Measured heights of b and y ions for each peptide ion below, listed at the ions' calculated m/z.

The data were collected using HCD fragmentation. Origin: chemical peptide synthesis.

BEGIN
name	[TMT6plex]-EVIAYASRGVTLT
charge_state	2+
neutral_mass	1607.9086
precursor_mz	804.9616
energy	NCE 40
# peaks
120.066 (3%) "y1"
233.150 (5%) "y2"
359.213 (100%) "b1"
458.281 (46%) "b2"
560.322 (3%) "b8(2+)"
571.365 (25%) "b3"
588.832 (2%) "b9(2+)"
638.367 (1%) "b10(2+)"
642.402 (30%) "b4"
646.388 (1%) "y6"
688.890 (2%) "b11(2+)"
733.420 (2%) "y7"
745.432 (1%) "b12(2+)"
804.457 (2%) "y8"
805.466 (26%) "b5"
876.503 (8%) "b6"
963.535 (3%) "b7"
967.521 (3%) "y9"
1038.558 (6%) "y10"
1151.642 (5%) "y11"
1250.710 (4%) "y12"
END

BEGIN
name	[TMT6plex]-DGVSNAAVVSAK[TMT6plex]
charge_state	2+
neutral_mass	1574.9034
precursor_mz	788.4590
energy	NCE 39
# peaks
345.197 (85%) "b1"
376.276 (87%) "y1"
402.219 (62%) "b2"
447.313 (51%) "y2"
501.287 (64%) "b3"
534.345 (95%) "y3"
588.319 (30%) "b4"
633.413 (92%) "y4"
702.362 (57%) "b5"
732.482 (41%) "y5"
773.399 (71%) "b6"
803.519 (34%) "y6"
844.436 (100%) "b7"
874.556 (20%) "y7"
943.505 (63%) "b8"
988.599 (10%) "y8"
1042.573 (29%) "b9"
1075.631 (23%) "y9"
1129.605 (15%) "b10"
1174.699 (3%) "y10"
1200.642 (7%) "b11"
1231.721 (16%) "y11"
END

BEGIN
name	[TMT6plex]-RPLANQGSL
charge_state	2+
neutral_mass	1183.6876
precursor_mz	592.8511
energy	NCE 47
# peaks
132.102 (99%) "y1"
219.134 (64%) "y2"
334.226 (22%) "b4(2+)"
386.271 (100%) "b1"
391.248 (98%) "b5(2+)"
455.277 (55%) "b6(2+)"
483.324 (13%) "b2"
483.788 (45%) "b7(2+)"
527.304 (4%) "b8(2+)"
596.408 (25%) "b3"
667.445 (30%) "b4"
781.488 (68%) "b5"
909.547 (4%) "b6"
966.568 (5%) "b7"
END

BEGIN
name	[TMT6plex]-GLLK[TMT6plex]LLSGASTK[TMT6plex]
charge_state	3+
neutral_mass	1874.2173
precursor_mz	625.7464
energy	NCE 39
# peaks
287.192 (22%) "b1"
376.276 (39%) "y1"
400.276 (36%) "b2"
435.812 (70%) "b4(2+)"
477.323 (22%) "y2"
492.355 (72%) "b5(2+)"
513.360 (38%) "b3"
548.897 (65%) "b6(2+)"
564.355 (40%) "y3"
592.413 (27%) "b7(2+)"
620.923 (30%) "b8(2+)"
635.393 (18%) "y4"
656.442 (21%) "b9(2+)"
681.940 (18%) "y9(2+)"
692.414 (51%) "y5"
699.958 (18%) "b10(2+)"
738.482 (15%) "y10(2+)"
750.482 (6%) "b11(2+)"
779.446 (100%) "y6"
795.024 (5%) "y11(2+)"
870.618 (14%) "b4"
892.530 (52%) "y7"
983.702 (11%) "b5"
1005.614 (34%) "y8"
1096.786 (7%) "b6"
1183.818 (3%) "b7"
1240.839 (5%) "b8"
1311.876 (4%) "b9"
1362.872 (3%) "y9"
1398.908 (3%) "b10"
END

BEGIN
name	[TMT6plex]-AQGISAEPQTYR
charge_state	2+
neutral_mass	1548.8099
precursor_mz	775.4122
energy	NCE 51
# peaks
175.119 (100%) "y1"
301.207 (95%) "b1"
338.182 (20%) "y2"
429.266 (69%) "b2"
439.230 (11%) "y3"
486.287 (99%) "b3"
567.289 (2%) "y4"
599.371 (41%) "b4"
664.341 (30%) "y5"
686.403 (45%) "b5"
757.441 (14%) "b6"
864.421 (1%) "y7"
886.483 (9%) "b7"
951.453 (1%) "y8"
END

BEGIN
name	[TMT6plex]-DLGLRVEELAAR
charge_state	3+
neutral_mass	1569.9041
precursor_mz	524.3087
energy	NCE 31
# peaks
175.119 (37%) "y1"
246.156 (4%) "y2"
317.193 (8%) "y3"
345.197 (40%) "b1"
392.748 (21%) "b5(2+)"
394.219 (2%) "y7(2+)"
430.277 (19%) "y4"
442.282 (2%) "b6(2+)"
458.281 (4%) "b2"
472.270 (2%) "y8(2+)"
506.803 (17%) "b7(2+)"
515.303 (21%) "b3"
557.322 (10%) "y10(2+)"
559.320 (23%) "y5"
571.324 (30%) "b8(2+)"
613.864 (100%) "y11(2+)"
627.866 (26%) "b9(2+)"
628.387 (21%) "b4"
663.385 (62%) "b10(2+)"
688.362 (21%) "y6"
698.904 (49%) "b11(2+)"
787.431 (22%) "y7"
END

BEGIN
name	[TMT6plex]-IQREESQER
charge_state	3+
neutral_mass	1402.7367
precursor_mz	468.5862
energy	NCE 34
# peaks
175.119 (100%) "y1"
314.211 (23%) "b3(2+)"
343.254 (31%) "b1"
432.220 (15%) "y3"
443.253 (46%) "b5(2+)"
471.313 (15%) "b2"
486.769 (23%) "b6(2+)"
519.252 (54%) "y4"
531.252 (15%) "y8(2+)"
550.799 (46%) "b7(2+)"
615.320 (100%) "b8(2+)"
648.295 (31%) "y5"
777.337 (15%) "y6"
END

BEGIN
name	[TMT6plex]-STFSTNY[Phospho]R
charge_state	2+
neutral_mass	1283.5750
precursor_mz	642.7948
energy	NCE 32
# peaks
175.119 (100%) "y1"
317.202 (75%) "b1"
418.149 (14%) "y2"
418.250 (52%) "b2"
532.192 (11%) "y3"
565.318 (67%) "b3"
633.239 (18%) "y4"
652.350 (46%) "b4"
720.271 (32%) "y5"
753.398 (26%) "b5"
867.340 (8%) "y6"
867.441 (24%) "b6"
968.387 (24%) "y7"
1110.471 (22%) "b7"
END

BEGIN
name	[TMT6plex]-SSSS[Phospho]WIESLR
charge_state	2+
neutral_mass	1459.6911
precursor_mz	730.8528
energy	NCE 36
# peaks
175.119 (100%) "y1"
288.203 (45%) "y2"
317.202 (23%) "b1"
375.235 (44%) "y3"
404.234 (21%) "b2"
491.266 (11%) "b3"
504.278 (13%) "y4"
617.362 (9%) "y5"
803.441 (10%) "y6"
END

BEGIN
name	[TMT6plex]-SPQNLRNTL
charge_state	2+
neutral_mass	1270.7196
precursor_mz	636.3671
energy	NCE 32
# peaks
132.102 (2%) "y1"
233.150 (10%) "y2"
317.202 (100%) "b1"
347.193 (3%) "y3"
463.274 (40%) "b6(2+)"
478.270 (11%) "y8(2+)"
503.294 (6%) "y4"
520.296 (16%) "b7(2+)"
542.314 (15%) "b3"
570.820 (21%) "b8(2+)"
616.378 (6%) "y5"
656.357 (25%) "b4"
730.421 (5%) "y6"
769.441 (13%) "b5"
858.479 (2%) "y7"
955.532 (48%) "y8"
END

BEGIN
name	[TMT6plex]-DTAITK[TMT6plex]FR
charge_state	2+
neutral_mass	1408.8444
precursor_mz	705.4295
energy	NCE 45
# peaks
175.119 (100%) "y1"
322.187 (10%) "y2"
345.197 (55%) "b1"
446.245 (34%) "b2"
517.282 (71%) "b3"
533.335 (10%) "y7(2+)"
630.366 (45%) "b4"
731.414 (18%) "b5"
780.493 (7%) "y4"
964.614 (9%) "y6"
1065.662 (33%) "y7"
END